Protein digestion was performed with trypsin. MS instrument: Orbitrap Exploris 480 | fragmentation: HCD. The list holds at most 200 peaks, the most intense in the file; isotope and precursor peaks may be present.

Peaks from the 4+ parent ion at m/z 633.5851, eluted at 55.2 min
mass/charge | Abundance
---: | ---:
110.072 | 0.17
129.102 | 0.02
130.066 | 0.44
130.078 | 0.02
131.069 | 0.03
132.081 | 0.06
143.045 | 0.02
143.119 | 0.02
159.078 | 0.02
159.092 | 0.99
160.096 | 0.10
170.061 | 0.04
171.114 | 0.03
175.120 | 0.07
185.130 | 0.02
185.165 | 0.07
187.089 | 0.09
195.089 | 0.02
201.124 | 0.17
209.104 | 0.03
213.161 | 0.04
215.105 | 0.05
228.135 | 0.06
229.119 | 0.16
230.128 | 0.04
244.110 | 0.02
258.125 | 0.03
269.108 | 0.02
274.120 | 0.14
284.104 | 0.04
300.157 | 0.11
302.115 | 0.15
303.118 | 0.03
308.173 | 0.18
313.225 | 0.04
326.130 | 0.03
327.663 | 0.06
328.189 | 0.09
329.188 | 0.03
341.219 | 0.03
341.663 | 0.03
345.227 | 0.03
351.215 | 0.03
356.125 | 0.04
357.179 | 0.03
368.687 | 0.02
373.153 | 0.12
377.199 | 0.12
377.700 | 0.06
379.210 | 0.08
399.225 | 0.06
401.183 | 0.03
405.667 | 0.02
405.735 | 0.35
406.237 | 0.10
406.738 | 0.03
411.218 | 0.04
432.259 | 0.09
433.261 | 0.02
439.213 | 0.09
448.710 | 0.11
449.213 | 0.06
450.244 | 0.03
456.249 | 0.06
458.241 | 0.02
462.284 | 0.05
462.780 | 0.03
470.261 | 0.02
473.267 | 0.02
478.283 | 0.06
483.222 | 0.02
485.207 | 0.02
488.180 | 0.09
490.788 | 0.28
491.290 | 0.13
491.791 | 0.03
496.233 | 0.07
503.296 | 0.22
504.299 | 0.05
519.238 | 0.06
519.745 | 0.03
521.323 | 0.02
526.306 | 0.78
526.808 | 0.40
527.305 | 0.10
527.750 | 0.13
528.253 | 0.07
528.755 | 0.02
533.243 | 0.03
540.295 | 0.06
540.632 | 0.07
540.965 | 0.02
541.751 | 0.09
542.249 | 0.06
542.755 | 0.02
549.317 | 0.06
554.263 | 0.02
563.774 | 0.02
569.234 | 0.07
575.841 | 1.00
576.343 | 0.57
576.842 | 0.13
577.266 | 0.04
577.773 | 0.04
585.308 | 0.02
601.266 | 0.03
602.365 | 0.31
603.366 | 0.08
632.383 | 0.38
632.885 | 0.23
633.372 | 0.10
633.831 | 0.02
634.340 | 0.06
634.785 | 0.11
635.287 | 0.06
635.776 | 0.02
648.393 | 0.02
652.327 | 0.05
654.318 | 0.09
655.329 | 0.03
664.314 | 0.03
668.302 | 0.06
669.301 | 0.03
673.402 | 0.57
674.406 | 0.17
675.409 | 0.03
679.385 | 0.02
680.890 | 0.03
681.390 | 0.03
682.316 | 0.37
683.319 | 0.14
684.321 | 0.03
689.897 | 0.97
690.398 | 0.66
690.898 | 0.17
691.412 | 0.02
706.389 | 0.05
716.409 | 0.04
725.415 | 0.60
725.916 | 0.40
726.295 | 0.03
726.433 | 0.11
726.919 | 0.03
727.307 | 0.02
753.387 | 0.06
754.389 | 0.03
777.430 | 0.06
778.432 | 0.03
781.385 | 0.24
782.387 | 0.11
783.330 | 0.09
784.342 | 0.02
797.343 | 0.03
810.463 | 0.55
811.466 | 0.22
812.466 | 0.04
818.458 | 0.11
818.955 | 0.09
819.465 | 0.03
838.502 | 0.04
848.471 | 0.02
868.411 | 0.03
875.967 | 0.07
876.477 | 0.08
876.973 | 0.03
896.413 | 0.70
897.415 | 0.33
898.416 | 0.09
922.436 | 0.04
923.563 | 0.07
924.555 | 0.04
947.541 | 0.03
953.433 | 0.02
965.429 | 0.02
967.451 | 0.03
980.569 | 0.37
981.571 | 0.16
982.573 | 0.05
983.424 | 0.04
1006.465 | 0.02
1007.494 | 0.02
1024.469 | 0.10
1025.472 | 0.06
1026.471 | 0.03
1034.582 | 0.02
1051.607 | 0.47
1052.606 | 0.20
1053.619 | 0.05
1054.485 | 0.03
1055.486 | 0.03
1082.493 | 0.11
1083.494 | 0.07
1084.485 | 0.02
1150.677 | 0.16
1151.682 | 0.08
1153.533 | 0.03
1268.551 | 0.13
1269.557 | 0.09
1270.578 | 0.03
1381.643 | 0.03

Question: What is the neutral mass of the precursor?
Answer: M = (m/z − 1.00728) × 4 = 2530.311 Da.

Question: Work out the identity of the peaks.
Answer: 175.120 y1 +R, 345.227 y3 +GL, 432.259 y4 +S, 503.296 y5 +A, 602.365 y6 +V, 673.402 y7 +A, 810.463 y8 +H, 405.735 y8²⁺, 980.569 y10 +GL, 490.788 y10²⁺, 1051.607 y11 +A, 526.306 y11²⁺, 1150.677 y12 +V, 575.841 y12²⁺, 689.897 y14²⁺ +DI, 725.415 y15²⁺ +A, 818.458 y16²⁺ +W, 875.967 y17²⁺ +D, 171.114 b2 +IG, 308.173 b3 +H, 439.213 b4 +M, 496.233 b5 +G, 682.316 b6 +W, 341.663 b6²⁺, 781.385 b7 +V, 896.413 b8 +D, 448.710 b8²⁺, 1082.493 b9 +W, 541.751 b9²⁺, 1153.533 b10 +A, 577.266 b10²⁺, 1268.551 b11 +D, 1381.643 b12 +I, 1034.582 y11-NH3, 680.890 y14-H2O²⁺, 716.409 y15-H2O²⁺, 143.119 a2, 411.218 a4, 654.318 a6, 753.387 a7, 159.078 internal AS, 185.165 internal IV-CO, 195.089 internal GH, 201.124 internal DI-CO, 209.104 internal HA, 213.161 internal IV, 215.105 internal VD, 228.135 internal VAG, 229.119 internal DI, 230.128 internal WA-CO, 244.110 internal GW, 258.125 internal WA, 269.108 internal HM, 274.120 internal DW-CO, 300.157 internal ADI, 302.115 internal DW, 326.130 internal GHM, 328.189 internal DIV, 341.219 internal IVAG, 373.153 internal DWA, 379.210 internal AGLH, 399.225 internal ADIV, 401.183 internal WVD, 488.180 internal DWAD, 110.072 imm H, 159.092 imm W, 160.096 imm W M+1, 303.118 internal DW M+1, 406.237 y8²⁺ M+1, 406.738 y8²⁺ M+2, 433.261 y4 M+1, 449.213 b8²⁺ M+1, 491.290 y10²⁺ M+1, 491.791 y10²⁺ M+2, 504.299 y5 M+1, 526.808 y11²⁺ M+1, 527.305 y11²⁺ M+2, 542.249 b9²⁺ M+1, 542.755 b9²⁺ M+2, 576.343 y12²⁺ M+1, 576.842 y12²⁺ M+2, 603.366 y6 M+1, 674.406 y7 M+1, 675.409 y7 M+2, 681.390 y14-H2O²⁺ M+1, 683.319 b6 M+1, 684.321 b6 M+2, 690.398 y14²⁺ M+1, 690.898 y14²⁺ M+2, 725.916 y15²⁺ M+1, 754.389 a7 M+1, 782.387 b7 M+1, 811.466 y8 M+1, 812.466 y8 M+2, 818.955 y16²⁺ M+1, 876.477 y17²⁺ M+1, 876.973 y17²⁺ M+2, 897.415 b8 M+1, 898.416 b8 M+2, 981.571 y10 M+1, 982.573 y10 M+2, 1052.606 y11 M+1, 1053.619 y11 M+2, 1083.494 b9 M+1, 1151.682 y12 M+1, 1269.557 b11 M+1

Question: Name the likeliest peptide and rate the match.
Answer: IGHMGWVDWADIVAGLHAVASGLR 0.99

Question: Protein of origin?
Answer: Aminotransferase, class V (DVU_0494, Q72ES5, Nitratidesulfovibrio vulgaris), residues 335 to 358.

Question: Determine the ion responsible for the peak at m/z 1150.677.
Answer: Identity of m/z 1150.677: y12 - the last 12 residues (VAGLHAVASGLR), charge 1+.